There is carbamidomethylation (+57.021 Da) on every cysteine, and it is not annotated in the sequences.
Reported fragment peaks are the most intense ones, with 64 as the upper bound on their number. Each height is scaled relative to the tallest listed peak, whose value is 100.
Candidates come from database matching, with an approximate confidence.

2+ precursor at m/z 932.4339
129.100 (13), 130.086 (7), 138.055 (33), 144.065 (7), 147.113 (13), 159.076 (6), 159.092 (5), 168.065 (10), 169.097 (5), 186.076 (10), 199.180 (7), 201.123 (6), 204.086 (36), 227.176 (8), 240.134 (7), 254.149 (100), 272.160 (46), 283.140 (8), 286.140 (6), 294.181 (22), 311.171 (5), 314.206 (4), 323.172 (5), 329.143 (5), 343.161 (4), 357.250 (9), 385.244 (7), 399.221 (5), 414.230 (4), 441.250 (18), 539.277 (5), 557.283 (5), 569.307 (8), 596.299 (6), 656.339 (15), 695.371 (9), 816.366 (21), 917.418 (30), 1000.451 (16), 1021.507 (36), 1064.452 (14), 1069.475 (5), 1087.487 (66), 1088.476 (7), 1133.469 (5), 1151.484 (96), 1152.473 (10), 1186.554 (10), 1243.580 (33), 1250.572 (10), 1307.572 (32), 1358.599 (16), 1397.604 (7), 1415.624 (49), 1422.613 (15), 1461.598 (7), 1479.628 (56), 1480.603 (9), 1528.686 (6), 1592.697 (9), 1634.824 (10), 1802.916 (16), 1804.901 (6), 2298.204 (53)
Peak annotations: 147.113 = y1, 294.181 = y2, 441.250 = y3, 569.307 = y4, 656.339 = y5, 816.366 = y6, 917.418 = y7, 1064.452 = y8, 1151.484 = y9, 1307.572 = y11, 1479.628 = y13, 1592.697 = y14, 159.076 = b2, 272.160 = b3, 385.244 = b4, 130.086 = y1-NH3, 1000.451 = y8-CH4SO, 1087.487 = y9-CH4SO, 1133.469 = y9-H2O, 1186.554 = y10-CH4SO, 1243.580 = y11-CH4SO, 1358.599 = y12-CH4SO, 1415.624 = y13-CH4SO, 254.149 = b3-H2O, 539.277 = b6-H2O, 596.299 = b7-H2O, 695.371 = b8-H2O, 357.250 = a4, 199.180 = int(LL-CO), 201.123 = int(SL), 227.176 = int(LL), 286.140 = int(LGD), 314.206 = int(SLL), 329.143 = int(GDGV), 343.161 = int(LGDG), 399.221 = int(LLGD)
Best candidate: ASLLGDGVSM(+15.99)TCSQFFK, probability 0.99
Formula: C80H126N20O27S2
Calculated monoisotopic mass: 1862.8543 Da
Precursor error: -0.5 ppm
Matched intensity: 69%
Backbone bonds with an ion: 13 of 16
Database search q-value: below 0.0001
Protein match: Dihydroneopterin aldolase/epimerase domain-containing protein (SMACR_04808, A0A8S8ZRG6)
Protein positions: 155-171
Species: Sordaria macrospora
Neutral mass: 1862.853 Da
Stretches of unproven order: A1-S2, G5-D6, G7-V8

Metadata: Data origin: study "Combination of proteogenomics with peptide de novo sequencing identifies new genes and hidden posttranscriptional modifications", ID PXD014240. Sample species: Sordaria macrospora. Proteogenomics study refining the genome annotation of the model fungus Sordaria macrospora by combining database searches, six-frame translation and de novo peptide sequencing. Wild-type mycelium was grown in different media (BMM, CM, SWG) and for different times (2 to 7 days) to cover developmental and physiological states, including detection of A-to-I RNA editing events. Recorded for this sample: strain: R19027 (wild type); genotype: wild type; genome: PRJNA391581; material: mycelium; time: 7 days; medium: BMM liquid medium; method: trypsin digestion, pH 8. Digest: trypsin.